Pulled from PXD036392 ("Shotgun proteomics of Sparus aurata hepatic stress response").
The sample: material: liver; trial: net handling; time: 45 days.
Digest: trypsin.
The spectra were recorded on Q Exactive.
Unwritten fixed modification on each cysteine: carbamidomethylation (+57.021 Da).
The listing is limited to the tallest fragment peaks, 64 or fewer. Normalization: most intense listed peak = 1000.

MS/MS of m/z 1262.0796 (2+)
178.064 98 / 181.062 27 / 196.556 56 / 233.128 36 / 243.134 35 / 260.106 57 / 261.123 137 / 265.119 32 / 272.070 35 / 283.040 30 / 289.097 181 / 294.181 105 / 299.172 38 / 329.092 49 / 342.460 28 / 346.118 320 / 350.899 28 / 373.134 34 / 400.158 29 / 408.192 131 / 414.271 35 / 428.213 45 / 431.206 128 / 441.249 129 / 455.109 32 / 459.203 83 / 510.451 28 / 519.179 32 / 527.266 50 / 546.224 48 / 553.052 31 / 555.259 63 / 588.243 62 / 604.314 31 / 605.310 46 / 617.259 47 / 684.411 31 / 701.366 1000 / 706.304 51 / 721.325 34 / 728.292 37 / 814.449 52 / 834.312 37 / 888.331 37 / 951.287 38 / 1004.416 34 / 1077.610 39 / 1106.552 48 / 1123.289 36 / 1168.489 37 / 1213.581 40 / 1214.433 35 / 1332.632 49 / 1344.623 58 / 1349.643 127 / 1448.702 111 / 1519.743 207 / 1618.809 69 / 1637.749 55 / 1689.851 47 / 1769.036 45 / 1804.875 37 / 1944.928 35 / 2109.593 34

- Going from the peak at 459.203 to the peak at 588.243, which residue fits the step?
  Gap 129.040: glutamate (E), residue mass 129.043.

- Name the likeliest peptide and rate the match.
  CQGLEMDAVAVNEEYIPYFFK (99%)

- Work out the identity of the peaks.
  294.181 [y2 +FK] | 441.249 [y3 +F] | 604.314 [y4 +Y] | 701.366 [y5 +P] | 814.449 [y6 +I] | 1106.552 [y8 +EY] | 1349.643 [y10 +NE] | 1448.702 [y11 +V] | 1519.743 [y12 +A] | 1618.809 [y13 +V] | 1689.851 [y14 +A] | 1804.875 [y15 +D] | 289.097 [b2 +CQ] | 346.118 [b3 +G] | 459.203 [b4 +L] | 588.243 [b5 +E] | 834.312 [b7 +MD] | 1004.416 [b9 +AV] | 272.070 [b2-NH3] | 329.092 [b3-NH3] | 431.206 [a4] | 233.128 [int PY-CO] | 243.134 [int LE] | 261.123 [int PY] | 299.172 [int QGL] | 373.134 [int NEE] | 408.192 [int PYF] | 428.213 [int QGLE] | 555.259 [int PYFF]

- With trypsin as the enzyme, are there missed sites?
  None present.

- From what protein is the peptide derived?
  Hemopexin (hpxa, A0A671W147), residues 30 to 50; it is shared, with other genes numbering 1.

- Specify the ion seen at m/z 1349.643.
  The identity of the m/z 1349.643 peak is y10: the last 10 residues (NEEYIPYFFK), charge 1+.